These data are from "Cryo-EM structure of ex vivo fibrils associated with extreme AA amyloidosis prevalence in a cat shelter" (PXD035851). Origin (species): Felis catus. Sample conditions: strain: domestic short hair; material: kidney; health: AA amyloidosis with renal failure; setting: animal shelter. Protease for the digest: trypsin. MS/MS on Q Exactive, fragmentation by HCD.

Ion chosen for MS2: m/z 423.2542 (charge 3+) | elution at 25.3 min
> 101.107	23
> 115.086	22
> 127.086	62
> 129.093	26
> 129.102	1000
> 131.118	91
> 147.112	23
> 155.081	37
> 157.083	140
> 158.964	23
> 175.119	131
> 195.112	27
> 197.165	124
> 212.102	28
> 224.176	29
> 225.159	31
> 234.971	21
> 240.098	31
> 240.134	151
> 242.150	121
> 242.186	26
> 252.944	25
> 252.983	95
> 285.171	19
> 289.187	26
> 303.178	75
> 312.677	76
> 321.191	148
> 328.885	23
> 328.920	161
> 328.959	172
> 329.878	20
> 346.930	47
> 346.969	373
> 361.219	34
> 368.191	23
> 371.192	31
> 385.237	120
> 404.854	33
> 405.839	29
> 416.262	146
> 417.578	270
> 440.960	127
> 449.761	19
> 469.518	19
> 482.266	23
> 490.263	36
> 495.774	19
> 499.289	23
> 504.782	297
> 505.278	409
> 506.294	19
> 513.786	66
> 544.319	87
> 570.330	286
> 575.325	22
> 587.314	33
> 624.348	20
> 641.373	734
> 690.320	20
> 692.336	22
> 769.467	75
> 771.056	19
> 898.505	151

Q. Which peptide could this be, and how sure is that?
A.
1. KLQEKPQIQR - 99%

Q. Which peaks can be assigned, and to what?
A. {"101.11": "a1+", "175.12": "y1+", "224.18": "b2-H2O+", "225.16": "b2-NH3+", "242.15": "int LQ", "242.19": "b2+", "303.18": "y2+", "312.68": "y5-NH3++", "321.19": "y5++", "371.19": "int LQE", "385.24": "y6++", "416.26": "y3+", "417.58": "precursor-NH3+++", "449.76": "y7++", "482.27": "b4-NH3+", "499.29": "b4+", "504.78": "y8-H2O++", "505.28": "y8-NH3++", "513.79": "y8++", "544.32": "y4+", "570.33": "y9++", "624.35": "y5-NH3+", "641.37": "y5+", "769.47": "y6+", "898.51": "y7+"}